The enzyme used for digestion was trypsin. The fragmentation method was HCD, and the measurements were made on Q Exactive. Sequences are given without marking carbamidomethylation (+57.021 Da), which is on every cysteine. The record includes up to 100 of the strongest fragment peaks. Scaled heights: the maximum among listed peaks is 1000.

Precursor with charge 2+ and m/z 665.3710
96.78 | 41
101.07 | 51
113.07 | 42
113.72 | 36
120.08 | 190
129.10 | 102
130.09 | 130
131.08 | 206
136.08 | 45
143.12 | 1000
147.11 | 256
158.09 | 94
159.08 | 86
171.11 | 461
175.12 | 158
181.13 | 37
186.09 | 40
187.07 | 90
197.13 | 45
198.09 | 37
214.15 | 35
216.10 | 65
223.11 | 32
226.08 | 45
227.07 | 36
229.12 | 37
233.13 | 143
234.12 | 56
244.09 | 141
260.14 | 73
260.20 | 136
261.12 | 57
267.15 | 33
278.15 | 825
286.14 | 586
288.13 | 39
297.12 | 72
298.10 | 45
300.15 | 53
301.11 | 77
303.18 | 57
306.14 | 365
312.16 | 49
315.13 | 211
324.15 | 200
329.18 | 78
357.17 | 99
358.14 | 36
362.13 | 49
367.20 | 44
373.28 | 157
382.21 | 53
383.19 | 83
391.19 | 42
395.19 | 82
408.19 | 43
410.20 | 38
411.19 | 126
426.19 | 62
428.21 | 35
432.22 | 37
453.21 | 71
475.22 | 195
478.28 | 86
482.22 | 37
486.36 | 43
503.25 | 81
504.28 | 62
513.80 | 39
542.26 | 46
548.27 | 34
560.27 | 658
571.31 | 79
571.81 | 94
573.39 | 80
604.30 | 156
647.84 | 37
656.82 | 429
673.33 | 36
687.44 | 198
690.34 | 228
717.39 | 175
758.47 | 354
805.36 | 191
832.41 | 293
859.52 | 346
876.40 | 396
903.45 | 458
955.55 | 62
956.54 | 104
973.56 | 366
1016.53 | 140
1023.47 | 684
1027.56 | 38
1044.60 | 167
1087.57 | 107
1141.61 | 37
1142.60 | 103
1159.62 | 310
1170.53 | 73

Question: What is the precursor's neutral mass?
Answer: Neutral mass: 1328.727 Da; formula: (m/z − 1.00728) × 2.

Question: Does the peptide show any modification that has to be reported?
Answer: Modifications to report: none.

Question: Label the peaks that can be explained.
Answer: y1+ at 147.11, y2+ at 260.20, y3+ at 373.28, y4+ at 486.36, y5+ at 573.39, y6+ at 687.44, y7+ at 758.47, y8+ at 859.52, y9+ at 973.56, y10+ at 1044.60, y11+ at 1159.62, b2+ at 171.11, b3+ at 286.14, b4+ at 357.17, y1-H2O+ at 129.10, y1-NH3+ at 130.09, y9-H2O+ at 955.55, y9-NH3+ at 956.54, y9-H2O++ at 478.28, y10-NH3+ at 1027.56, y10-H2O++ at 513.80, y11-H2O+ at 1141.61, y11-NH3+ at 1142.60, y11-H2O++ at 571.31, y11-NH3++ at 571.81, b5-H2O+ at 453.21, a2+ at 143.12, a4+ at 329.18, internal IDA at 300.15, internal DAN at 301.11

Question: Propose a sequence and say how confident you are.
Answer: GIDANTANSILIK
Confidence in the match: 99%
Probable second peptide in the scan: QDALADLTAEGAR [z=2] - y1+ at 175.12, b2+ at 244.09, y3+ at 303.18, b3+ at 315.13, b4+ at 428.21, y4+ at 432.22, y5+ at 503.25, y6+ at 604.30, y7+ at 717.39, y8+ at 832.41, y9+ at 903.45, y10+ at 1016.53, y11+ at 1087.57